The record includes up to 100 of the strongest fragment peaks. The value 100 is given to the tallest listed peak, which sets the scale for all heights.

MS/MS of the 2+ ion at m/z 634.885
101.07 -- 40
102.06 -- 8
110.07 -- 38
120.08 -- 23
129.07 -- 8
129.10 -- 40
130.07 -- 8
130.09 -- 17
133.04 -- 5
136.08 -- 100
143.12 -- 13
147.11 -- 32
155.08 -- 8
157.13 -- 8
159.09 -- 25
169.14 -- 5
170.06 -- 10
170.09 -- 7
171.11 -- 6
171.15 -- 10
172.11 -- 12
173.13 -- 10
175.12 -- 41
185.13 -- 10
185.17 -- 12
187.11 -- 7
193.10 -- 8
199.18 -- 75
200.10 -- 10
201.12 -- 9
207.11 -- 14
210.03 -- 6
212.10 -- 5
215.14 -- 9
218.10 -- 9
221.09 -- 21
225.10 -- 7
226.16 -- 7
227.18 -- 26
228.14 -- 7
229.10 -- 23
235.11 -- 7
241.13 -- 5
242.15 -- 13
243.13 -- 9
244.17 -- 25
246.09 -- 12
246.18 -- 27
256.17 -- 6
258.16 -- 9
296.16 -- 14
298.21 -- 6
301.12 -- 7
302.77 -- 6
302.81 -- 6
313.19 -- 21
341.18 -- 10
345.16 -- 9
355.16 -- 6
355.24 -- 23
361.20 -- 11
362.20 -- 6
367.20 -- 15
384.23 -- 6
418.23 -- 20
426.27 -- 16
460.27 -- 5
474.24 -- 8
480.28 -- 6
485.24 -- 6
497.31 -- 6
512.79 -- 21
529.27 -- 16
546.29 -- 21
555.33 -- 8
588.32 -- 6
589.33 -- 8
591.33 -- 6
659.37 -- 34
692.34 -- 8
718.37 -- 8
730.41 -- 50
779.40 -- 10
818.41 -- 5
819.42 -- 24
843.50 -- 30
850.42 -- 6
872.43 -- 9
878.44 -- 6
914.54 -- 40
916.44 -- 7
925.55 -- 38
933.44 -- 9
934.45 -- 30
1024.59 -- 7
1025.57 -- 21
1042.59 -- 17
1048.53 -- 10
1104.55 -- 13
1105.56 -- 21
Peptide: LIQALALQGDVK 99%
Calculated monoisotopic mass: 1267.7500 Da | Protein: Leucine-rich PPR motif-containing protein, mitochondrial (Lrpprc, Q5SGE0) | Taxon: Rattus norvegicus | Observed mass: 1267.755 Da | Order not shown by the fragments: G9-D10
Assignments:
| m/z | ion |
|---|---|
| 101.07 | Q immonium |
| 129.10 | y1-H2O |
| 130.09 | y1-NH3 |
| 147.11 | y1 |
| 199.18 | a2 |
| 227.18 | b2 |
| 246.18 | y2 |
| 256.17 | internal ALA |
| 298.21 | internal LAL |
| 301.12 | internal QGD |
| 313.19 | internal IQA |
| 355.24 | b3 |
| 384.23 | internal QALA |
| 418.23 | y4 |
| 426.27 | b4 |
| 512.79 | y10-H2O++ |
| 529.27 | y5-NH3 |
| 546.29 | y5 |
| 659.37 | y6 |
| 730.41 | y7 |
| 843.50 | y8 |
| 914.54 | y9 |
| 1025.57 | y10-NH3 |
| 1042.59 | y10 |
Likely also present: YGLDTEQVWR, 2+, precursor 633.81. Ions: y1 175.12, b2 221.09, y2 361.20, y3 460.27, y4 588.32, y6 818.41, y7 933.44

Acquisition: Organisms in this study: Mus musculus and Rattus norvegicus. The proteins underwent trypsin digestion. Frag. method: HCD.